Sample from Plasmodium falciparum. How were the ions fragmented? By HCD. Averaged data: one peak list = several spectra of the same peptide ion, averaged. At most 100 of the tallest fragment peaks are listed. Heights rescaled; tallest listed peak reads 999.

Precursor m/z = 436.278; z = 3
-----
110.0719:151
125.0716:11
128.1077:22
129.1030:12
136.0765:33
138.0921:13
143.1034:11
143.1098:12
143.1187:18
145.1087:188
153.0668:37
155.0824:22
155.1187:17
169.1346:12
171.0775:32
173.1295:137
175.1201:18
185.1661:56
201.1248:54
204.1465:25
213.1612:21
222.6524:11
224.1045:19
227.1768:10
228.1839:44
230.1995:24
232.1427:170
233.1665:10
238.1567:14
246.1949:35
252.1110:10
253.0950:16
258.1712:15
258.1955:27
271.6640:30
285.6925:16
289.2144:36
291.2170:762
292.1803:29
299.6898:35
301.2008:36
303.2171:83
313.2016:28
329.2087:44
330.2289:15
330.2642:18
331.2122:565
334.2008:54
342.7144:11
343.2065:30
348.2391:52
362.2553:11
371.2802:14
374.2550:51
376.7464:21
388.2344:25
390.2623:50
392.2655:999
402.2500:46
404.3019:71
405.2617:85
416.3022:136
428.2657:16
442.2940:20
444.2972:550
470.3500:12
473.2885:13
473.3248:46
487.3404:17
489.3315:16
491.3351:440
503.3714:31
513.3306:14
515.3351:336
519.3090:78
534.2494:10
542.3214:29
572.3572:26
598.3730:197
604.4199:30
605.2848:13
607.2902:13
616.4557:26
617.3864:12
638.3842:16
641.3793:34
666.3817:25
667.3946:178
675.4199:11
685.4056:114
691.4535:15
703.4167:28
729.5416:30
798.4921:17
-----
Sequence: [iTRAQ4plex]-SVIATSIVTK[iTRAQ4plex] - confident, 99%
PTMs: an iTRAQ 4-plex tag on the N-terminus and an iTRAQ 4-plex tag on K10
Elemental formula: C53[13C]6H107N13[15N]2O17
Fragment annotation:
ion	m/z
whole tag	145.1087
int SI-CO	173.1295
int VI-CO	185.1661
int SI	201.1248
a1	204.1465
int VI	213.1612
b1	232.1427
y1	291.2170
a2	303.2171
b2-H2O	313.2016
b2	331.2122
y2-H2O	374.2550
y2	392.2655
a3	416.3022
b3	444.2972
y3-H2O	473.3248
a4	487.3404
y3	491.3351
b4	515.3351
b5-H2O	598.3730
y4	604.4199
a6	675.4199
b6-H2O	685.4056
y5	691.4535
b6	703.4167
b7-H2O	798.4921